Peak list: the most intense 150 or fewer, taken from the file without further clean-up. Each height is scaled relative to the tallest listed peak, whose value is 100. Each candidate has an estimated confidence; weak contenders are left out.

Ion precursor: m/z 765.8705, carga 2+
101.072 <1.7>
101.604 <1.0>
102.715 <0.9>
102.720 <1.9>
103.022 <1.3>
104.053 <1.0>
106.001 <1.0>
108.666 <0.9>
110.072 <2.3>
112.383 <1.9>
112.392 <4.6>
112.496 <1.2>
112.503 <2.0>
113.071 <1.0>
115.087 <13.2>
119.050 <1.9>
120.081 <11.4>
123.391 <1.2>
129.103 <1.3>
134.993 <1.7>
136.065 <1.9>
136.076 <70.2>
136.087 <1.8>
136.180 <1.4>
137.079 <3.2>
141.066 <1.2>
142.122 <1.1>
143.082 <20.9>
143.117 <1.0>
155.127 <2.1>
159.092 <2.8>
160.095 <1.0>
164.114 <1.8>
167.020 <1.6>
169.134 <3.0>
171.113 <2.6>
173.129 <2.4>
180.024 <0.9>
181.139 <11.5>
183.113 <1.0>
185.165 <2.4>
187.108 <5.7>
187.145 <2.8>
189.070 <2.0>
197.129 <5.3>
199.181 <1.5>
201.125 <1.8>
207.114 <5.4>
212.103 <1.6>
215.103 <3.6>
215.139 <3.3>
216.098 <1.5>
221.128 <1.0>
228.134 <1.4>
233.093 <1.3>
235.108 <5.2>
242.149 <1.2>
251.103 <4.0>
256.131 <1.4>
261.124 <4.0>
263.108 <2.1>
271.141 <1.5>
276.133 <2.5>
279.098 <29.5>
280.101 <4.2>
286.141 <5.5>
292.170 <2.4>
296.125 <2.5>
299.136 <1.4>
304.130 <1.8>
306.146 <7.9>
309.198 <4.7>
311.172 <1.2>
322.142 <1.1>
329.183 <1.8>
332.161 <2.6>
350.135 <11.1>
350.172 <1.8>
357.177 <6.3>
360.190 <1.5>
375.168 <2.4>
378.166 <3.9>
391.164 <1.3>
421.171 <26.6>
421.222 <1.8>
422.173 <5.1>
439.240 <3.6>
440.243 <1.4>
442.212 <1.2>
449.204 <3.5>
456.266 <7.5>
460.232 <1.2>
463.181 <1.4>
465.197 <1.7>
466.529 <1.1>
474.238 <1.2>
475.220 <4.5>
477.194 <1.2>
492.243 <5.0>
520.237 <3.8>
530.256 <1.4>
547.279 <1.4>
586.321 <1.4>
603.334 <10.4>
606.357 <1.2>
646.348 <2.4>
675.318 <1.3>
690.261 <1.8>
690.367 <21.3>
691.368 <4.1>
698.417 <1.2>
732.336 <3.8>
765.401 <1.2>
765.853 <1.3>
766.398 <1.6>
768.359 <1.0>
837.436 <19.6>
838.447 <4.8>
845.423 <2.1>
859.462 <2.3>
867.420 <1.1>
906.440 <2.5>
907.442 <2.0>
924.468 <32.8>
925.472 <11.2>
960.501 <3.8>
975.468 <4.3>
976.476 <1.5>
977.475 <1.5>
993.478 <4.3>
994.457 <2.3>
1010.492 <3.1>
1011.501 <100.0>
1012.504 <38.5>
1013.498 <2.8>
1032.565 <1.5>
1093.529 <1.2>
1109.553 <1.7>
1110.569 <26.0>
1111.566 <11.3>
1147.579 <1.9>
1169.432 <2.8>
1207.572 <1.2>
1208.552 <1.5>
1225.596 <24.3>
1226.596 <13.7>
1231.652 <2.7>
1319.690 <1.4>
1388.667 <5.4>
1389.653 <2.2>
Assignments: imm(Q) (101.072), a2 (115.087), imm(F) (120.081), imm(Y) (136.076), imm(Y) isotope (137.079), b2 (143.082), y1-NH3 (164.114), y1 (181.139), VS internal (187.108), AY-CO internal (207.114), DV internal (215.103), AY internal (235.108), YD-CO internal (251.103), FQ internal (276.133), YD internal (279.098), YD internal isotope (280.101), y2-NH3 (292.170), SSF-H2O internal (304.130), b3 (306.146), y2 (309.198), SSF internal (322.142), AYD internal (350.135), YDV internal (378.166), b4 (421.171), b4 isotope (422.173), y3-NH3 (439.240), y3-NH3 isotope (440.243), AYDV internal (449.204), y3 (456.266), YDVS internal (465.197), a5 (492.243), b5 (520.237), y9-NH3++ (547.279), y4 (603.334), y5 (690.367), y5 isotope (691.368), y6 (837.436), y6 isotope (838.447), y7 (924.468), y7 isotope (925.472), y8 (1011.501), y8 isotope (1012.504), y8 2nd isotope (1013.498), y9 (1110.569), y9 isotope (1111.566), y10 (1225.596), y10 isotope (1226.596), y11 (1388.667)
Proposed sequence: AAYDVSSFSFFQR[+6.0201] (99%)
Modifications: a heavy SILAC label on R13; Chemical formula: C65[13C]6H97N17O21; Monoisotopic mass: 1529.7246 Da; Error: +1.2 ppm; Intensity explained: 75%; Bonds covered: 11 of 12; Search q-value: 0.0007; Protein match: Synaptobrevin homolog YKT6 (YKT6, O15498); Taxon: Homo sapiens; Precursor neutral mass: 1529.726 Da

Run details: Sample from Homo sapiens. Sample conditions: strain: SNU-1; material: cells; health: stomach cancer; fraction: fraction 7. The peptides result from digestion with trypsin. Spectra were acquired by HCD fragmentation; the instrument was Q Exactive.